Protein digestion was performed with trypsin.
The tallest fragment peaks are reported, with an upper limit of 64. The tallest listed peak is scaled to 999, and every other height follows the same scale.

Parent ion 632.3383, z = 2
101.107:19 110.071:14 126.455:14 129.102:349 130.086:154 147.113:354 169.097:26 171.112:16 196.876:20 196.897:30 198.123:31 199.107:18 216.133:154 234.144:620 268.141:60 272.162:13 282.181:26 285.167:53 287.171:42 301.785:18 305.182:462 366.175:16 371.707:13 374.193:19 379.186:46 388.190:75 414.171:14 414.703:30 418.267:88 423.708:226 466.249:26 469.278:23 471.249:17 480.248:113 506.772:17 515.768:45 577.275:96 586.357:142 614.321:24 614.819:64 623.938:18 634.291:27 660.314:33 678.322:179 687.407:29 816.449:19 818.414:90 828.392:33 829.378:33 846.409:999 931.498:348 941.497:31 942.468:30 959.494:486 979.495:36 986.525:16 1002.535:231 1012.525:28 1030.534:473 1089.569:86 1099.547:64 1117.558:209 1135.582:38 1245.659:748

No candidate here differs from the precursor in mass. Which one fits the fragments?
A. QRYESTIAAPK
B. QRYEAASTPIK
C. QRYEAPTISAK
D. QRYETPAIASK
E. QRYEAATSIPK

D
b and y ions that find a matching peak: 7 for A, 7 for B, 13 for C, 18 for D and 7 for E.

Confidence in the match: very high
Fragment matches: b7 846.409, y2 234.144, b8 959.494, b9 1030.534, y3 305.182, y1 147.113, y1-H2O 129.102, a8 931.498, a9 1002.535, b7^2+ 423.708, b10 1117.558, b5 678.322, y2-H2O 216.133, y1-NH3 130.086, y6 586.357, b8^2+ 480.248, b4 577.275, a7 818.414, y4 418.267, a10 1089.569, b6^2+ 388.190, b10-H2O 1099.547, b2-NH3 268.141, b2 285.167, b6-H2O^2+ 379.186, b9^2+ 515.768, y3-H2O 287.171, b5-H2O 660.314, b7-H2O 828.392, b7-NH3 829.378, b8-NH3 942.468, b7-H2O^2+ 414.703, y7 687.407, b9-H2O 1012.525, int PA 169.097, int PAI 282.181, imm. K 101.107, y8 816.449, int TP 199.107, b8-H2O^2+ 471.249, int TP-CO 171.112, int IAS 272.162